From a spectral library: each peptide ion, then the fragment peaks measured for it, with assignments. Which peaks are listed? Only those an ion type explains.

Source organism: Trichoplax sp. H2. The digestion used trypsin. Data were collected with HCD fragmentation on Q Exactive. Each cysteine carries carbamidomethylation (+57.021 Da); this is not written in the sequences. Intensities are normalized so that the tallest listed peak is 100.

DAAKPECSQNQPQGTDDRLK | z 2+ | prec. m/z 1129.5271
(1121.02,100) (precursor-NH3(2+))|(531.33,61) (y4)|
(1072.02,44) (y19(2+))|(1029.53,43) (y9)|
(1872.87,42) (y16)|(416.30,41) (y3)|
(936.92,36) (y16(2+))|(200.14,36) (internal-AK)|
(1120.52,30) (precursor-H2O(2+))|(804.42,11) (y7)|
(1000.97,10) (y17(2+))|(187.07,9) (b2)|
(1727.72,8) (b16)|(646.35,7) (y5)|
(1063.48,7) (y19-NH3(2+))|(159.08,6) (a2)|
(258.11,5) (b3)|(368.19,5) (b4-H2O)|
(612.29,4) (b6)
Confidence in the match: confident